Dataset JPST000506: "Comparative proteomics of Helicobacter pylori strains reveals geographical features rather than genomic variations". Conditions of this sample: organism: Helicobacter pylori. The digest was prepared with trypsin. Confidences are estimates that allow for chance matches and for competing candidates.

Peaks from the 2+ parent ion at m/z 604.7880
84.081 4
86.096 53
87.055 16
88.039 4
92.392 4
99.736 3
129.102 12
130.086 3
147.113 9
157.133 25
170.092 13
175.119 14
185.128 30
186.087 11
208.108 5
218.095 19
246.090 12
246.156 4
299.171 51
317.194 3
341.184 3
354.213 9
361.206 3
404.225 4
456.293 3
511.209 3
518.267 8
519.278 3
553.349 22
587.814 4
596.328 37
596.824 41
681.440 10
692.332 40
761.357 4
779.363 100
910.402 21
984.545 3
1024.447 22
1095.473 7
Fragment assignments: [(175.119, "y_1 +R"), (246.156, "y_2 +A"), (317.194, "y_3 +A"), (404.225, "y_4 +S"), (518.267, "y_5 +N"), (692.332, "y_7 +SS"), (779.363, "y_8 +S"), (910.402, "y_9 +M"), (1024.447, "y_10 +N"), (185.128, "b_2 +LA"), (299.171, "b_3 +N"), (761.357, "y_8-H2O"), (157.133, "a_2"), (186.087, "int(AN)"), (218.095, "int(NM-CO)"), (246.090, "int(NM)"), (86.096, "imm(L/I)"), (87.055, "imm(N)")]
ID: LANMSSSNSAAR, secure
Calculated mass: 1207.5615 Da; Precursor mass error: -0.1 ppm; Bonds covered: 9 of 11; Neutral mass: 1207.561 Da; Order not shown by the fragments: L1-A2